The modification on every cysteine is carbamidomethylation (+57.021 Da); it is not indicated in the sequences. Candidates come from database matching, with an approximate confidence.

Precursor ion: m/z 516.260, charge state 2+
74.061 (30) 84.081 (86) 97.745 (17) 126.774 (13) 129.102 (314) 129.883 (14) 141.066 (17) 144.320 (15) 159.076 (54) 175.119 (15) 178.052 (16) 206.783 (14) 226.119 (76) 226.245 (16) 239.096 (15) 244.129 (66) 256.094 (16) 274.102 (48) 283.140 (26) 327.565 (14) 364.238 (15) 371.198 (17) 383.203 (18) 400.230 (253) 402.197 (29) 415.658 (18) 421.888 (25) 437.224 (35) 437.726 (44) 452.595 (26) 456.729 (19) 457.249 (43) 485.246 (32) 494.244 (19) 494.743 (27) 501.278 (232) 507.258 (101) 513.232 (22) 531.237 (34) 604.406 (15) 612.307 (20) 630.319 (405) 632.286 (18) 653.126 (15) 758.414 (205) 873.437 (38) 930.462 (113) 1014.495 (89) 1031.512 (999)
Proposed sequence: unknown

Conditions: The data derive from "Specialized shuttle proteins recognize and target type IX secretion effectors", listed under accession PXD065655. Species of origin: Flavobacterium johnsoniae. Conditions of this sample: strain: CJ1827 (streptomycin-resistant derivative of ATCC 17061); material: cell lysate; medium: Casitone Yeast Extract (CYE); extract: anti-GFP co-immunoprecipitation after DSSO cross-linking. The digesting enzyme was trypsin. MS used: Q Exactive Plus. Peaks come from MaxQuant's processed lists, in which most multiply charged fragments are given as 1+.